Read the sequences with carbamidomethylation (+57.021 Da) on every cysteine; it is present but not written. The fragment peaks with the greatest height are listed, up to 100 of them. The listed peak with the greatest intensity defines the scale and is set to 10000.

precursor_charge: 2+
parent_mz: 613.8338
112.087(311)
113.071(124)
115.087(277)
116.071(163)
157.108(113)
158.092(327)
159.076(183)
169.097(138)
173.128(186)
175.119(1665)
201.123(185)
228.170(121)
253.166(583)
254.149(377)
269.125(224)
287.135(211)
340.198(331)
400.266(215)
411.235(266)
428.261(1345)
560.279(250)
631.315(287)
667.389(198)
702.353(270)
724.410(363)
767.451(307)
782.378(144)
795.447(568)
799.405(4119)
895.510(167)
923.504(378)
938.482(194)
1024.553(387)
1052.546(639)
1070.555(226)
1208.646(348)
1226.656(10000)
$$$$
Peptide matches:
  ASLRPAAGAQER (99%)
Mods: none
Molecular formula: C50H87N19O17
Precursor error: +0.3 ppm
Matched intensity: 91%
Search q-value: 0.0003
Source protein: Phycobiliprotein ApcE (apcE, P28035)
Residues: 687-698
Organism: Synechococcus sp.
Peak labels: 112.087: R-NH3 immonium | 157.108: y1-H2O | 158.092: y1-NH3 | 159.076: b2 | 169.097: int(PA) | 173.128: int(SL-CO) | 175.119: y1 | 201.123: int(SL) | 254.149: b3-H2O | 287.135: y2-NH3 | 400.266: a4 | 411.235: b4-NH3 | 428.261: b4 | 560.279: y5 | 631.315: y6 | 667.389: b7 | 702.353: y7 | 724.410: b8 | 767.451: a9 | 782.378: y8-NH3 | 795.447: b9 | 799.405: y8 | 895.510: a10 | 923.504: b10 | 938.482: y9-NH3 | 1024.553: a11 | 1052.546: b11 | 1226.656: precursor

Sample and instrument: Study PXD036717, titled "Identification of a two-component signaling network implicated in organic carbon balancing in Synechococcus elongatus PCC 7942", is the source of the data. The material is from Synechococcus elongatus PCC 7942 = FACHB-805. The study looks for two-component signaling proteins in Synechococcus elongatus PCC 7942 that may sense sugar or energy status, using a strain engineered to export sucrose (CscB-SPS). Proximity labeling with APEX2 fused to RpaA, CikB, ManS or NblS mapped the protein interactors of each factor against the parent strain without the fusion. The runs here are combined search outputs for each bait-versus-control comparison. Peptides were generated by digestion with trypsin. Source instrument: Q Exactive. Charge deconvolution was applied to those fragments whose charge was readable.